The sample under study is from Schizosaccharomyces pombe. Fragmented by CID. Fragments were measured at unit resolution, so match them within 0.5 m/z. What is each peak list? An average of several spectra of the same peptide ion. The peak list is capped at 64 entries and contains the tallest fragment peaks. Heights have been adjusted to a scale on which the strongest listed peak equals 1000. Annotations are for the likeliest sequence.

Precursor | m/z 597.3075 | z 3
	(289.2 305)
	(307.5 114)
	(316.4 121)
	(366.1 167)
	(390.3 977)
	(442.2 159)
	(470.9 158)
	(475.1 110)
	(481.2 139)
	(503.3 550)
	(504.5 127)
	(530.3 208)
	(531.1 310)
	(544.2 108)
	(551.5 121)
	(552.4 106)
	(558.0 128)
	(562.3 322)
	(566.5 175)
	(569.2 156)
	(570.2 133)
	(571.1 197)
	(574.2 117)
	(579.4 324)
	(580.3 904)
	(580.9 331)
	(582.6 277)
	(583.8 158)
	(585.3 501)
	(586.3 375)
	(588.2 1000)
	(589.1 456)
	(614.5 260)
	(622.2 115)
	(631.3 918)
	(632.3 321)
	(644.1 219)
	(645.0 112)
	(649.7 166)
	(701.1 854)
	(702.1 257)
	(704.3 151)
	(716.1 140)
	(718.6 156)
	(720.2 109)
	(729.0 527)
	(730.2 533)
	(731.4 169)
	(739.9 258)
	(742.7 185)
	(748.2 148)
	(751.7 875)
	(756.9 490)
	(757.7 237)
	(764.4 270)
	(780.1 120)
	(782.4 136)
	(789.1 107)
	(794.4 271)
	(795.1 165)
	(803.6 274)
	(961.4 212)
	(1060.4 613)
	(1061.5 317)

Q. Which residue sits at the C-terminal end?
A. The residue is arginine (R).

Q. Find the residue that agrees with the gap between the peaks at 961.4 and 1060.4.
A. Peak-to-peak difference 99.0; matches valine (V), residue mass 99.1.

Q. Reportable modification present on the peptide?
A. No modification to report.

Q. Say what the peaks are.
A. 289.2 y2 +NR | 390.3 y3 +T | 503.3 y4 +L | 631.3 y5 +Q | 316.4 y5^2+ | 730.2 y6 +V | 544.2 y9^2+ +EQV | 803.6 y13^2+ | 442.2 b4 | 704.3 b6 +FD | 961.4 b8 +EQ | 481.2 b8^2+ | 1060.4 b9 +V | 531.1 b9^2+ | 580.3 b10^2+ +V | 701.1 b12^2+ +QL | 751.7 b13^2+ +T | 632.3 y5 13C | 1061.5 b9 13C

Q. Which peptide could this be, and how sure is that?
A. ALQEFDEQVVQLTNR (confidence 0.99)

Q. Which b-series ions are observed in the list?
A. b4, b6, b8, b9, b10, b12 and b13.

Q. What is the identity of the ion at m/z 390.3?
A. Assignment for m/z 390.3: y3, i.e. the last 3 residues (TNR), charge 1+.

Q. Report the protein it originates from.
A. Uncharacterized protein C557.02c (SPBC557.02c, Q9USS4), residues 146 to 160.

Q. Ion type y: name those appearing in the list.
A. y2, y3, y4, y5, y6, y9 and y13.